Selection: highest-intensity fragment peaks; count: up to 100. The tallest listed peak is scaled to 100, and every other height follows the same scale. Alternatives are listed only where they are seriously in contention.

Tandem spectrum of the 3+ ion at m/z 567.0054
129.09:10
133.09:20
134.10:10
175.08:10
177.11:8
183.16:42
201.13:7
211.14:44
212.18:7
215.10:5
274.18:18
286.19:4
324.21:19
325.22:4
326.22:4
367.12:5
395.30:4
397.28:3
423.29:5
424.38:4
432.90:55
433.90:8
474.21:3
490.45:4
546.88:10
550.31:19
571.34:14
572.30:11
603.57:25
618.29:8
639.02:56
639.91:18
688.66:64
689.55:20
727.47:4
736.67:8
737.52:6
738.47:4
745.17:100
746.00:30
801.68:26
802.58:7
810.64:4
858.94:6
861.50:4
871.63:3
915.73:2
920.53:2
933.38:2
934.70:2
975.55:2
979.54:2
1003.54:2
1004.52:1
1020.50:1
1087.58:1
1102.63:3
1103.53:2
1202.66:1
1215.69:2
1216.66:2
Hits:
  PLLVALLDHPRAEVR (firm, 99%)
Modifications: none; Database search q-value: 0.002; Source protein: Splicing regulator ARVCF (Arvcf, P98203); Residues: 405-419; Organism: Mus musculus; Precursor neutral mass: 1697.994 Da; Peptide ends: one end was not made by the enzyme; Order not fixed by the main ion series: P10-R11, A12-E13
Identified fragments: y1+ = 175.08, y2+ = 274.18, y4+ = 474.21, y6+ = 727.47, y7++ = 432.90, y8+ = 979.54, y8++ = 490.45, y9++ = 546.88, y10++ = 603.57, y11++ = 639.02, y12++ = 688.66, y13++ = 745.17, y14++ = 801.68, b2+ = 211.14, b3+ = 324.21, b4+ = 423.29, a2+ = 183.16, a4+ = 395.30

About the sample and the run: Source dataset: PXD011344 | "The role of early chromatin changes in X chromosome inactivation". Sample origin: Mus musculus. Recorded for this sample: strain: TX1072 female embryonic stem cell line or derived clone; material: embryonic stem cell nuclear extract; extract: anti-FLAG immunoprecipitation, on-bead digest. The protease here was trypsin. For these measurements the instrument was Orbitrap Fusion and fragmentation was done by HCD. Fragments were measured at unit resolution, so match them within 0.5 m/z.